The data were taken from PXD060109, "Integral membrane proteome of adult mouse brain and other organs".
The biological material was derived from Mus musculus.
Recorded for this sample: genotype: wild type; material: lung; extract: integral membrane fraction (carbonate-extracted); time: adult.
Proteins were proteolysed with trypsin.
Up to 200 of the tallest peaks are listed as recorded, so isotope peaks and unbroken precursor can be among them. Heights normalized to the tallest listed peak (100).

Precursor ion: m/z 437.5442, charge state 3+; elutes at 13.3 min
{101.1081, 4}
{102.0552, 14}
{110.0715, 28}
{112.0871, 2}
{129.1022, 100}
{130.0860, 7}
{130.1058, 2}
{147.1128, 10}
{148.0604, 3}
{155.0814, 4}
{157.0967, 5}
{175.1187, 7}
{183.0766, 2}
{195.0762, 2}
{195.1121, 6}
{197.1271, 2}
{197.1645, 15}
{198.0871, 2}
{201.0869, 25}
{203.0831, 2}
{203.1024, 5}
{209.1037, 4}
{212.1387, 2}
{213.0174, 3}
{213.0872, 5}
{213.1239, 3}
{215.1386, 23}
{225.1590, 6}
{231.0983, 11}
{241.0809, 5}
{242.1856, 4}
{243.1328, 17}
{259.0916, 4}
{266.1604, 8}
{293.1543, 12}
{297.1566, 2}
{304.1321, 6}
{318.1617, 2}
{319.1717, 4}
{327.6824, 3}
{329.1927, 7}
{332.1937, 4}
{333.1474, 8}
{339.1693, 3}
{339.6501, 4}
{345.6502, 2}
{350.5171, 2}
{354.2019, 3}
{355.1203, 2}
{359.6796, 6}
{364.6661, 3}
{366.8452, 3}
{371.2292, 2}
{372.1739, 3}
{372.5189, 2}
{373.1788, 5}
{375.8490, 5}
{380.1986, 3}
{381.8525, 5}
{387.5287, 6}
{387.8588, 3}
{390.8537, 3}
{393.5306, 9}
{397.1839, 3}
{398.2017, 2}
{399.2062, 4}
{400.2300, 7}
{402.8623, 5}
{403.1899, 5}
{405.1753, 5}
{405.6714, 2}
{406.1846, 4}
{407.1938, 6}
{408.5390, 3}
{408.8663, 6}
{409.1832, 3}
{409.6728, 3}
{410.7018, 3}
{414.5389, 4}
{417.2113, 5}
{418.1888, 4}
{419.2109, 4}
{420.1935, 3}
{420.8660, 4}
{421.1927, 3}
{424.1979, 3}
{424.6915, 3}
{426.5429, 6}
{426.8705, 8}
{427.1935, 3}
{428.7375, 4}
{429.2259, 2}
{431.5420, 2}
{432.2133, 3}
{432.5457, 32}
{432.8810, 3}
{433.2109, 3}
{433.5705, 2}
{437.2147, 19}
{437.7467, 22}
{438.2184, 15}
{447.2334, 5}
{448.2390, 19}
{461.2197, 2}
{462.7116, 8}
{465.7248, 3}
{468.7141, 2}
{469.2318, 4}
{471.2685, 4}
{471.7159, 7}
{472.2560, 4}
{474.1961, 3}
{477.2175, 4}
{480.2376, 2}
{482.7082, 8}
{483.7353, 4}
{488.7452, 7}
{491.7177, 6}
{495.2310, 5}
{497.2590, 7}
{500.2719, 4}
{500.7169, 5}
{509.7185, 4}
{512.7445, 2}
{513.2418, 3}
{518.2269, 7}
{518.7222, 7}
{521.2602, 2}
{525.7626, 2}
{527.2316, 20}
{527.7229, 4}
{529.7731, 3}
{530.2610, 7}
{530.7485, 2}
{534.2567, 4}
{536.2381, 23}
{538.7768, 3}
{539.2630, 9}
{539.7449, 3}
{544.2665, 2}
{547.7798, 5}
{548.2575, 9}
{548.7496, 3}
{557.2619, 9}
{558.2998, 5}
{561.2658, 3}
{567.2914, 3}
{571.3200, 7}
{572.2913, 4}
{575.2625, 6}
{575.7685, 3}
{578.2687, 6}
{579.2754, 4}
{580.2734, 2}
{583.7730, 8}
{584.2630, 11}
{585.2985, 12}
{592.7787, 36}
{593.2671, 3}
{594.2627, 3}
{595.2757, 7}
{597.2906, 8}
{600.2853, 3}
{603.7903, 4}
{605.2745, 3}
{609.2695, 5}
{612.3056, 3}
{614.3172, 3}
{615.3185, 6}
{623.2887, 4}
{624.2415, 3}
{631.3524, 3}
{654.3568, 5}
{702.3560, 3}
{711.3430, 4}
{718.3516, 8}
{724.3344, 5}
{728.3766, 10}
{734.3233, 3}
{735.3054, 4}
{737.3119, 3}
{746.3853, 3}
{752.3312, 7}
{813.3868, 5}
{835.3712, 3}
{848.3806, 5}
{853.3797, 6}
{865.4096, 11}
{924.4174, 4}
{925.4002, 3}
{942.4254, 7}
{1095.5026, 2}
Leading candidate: HAAGSANSGSAAGPR (confidence 90%)
Modified residues: none; Molecular formula: C51H83N21O20; Share of listed intensity explained: 10%; Bond coverage: 10 of 14; Organism: Mus musculus; Neutral mass: 1309.611 Da; Order taken from the database: H1-A2, A3-S5, G13-P14
Peak assignments: Imm-H 110.07, Imm-R-NH3 112.09, y(1) 175.12, b(2) 209.10, y(3) 329.19, b(8)-H2O++ 339.65, y(4) 400.23, b(5)-H2O 406.18, b(5) 424.20, precursor-H2O+++ 431.54, y(5) 471.27, b(6)-H2O 477.22, b(12)-H2O++ 482.71, b(12)++ 491.72, b(6) 495.23, y(6) 558.30, y(14)-H2O++ 578.27, b(7) 609.27, y(7) 615.32, y(8) 702.36, b(9)-H2O 735.31
Further peaks fit a co-eluting peptide: KLEENNHKTEA/3 at m/z 438.22, with b(2) 242.19, b(3) 371.23, y(4) 448.24, b(4) 500.27, y(5) 585.30, b(5) 614.32, y(7) 813.39, b(7) 865.41, y(8) 942.43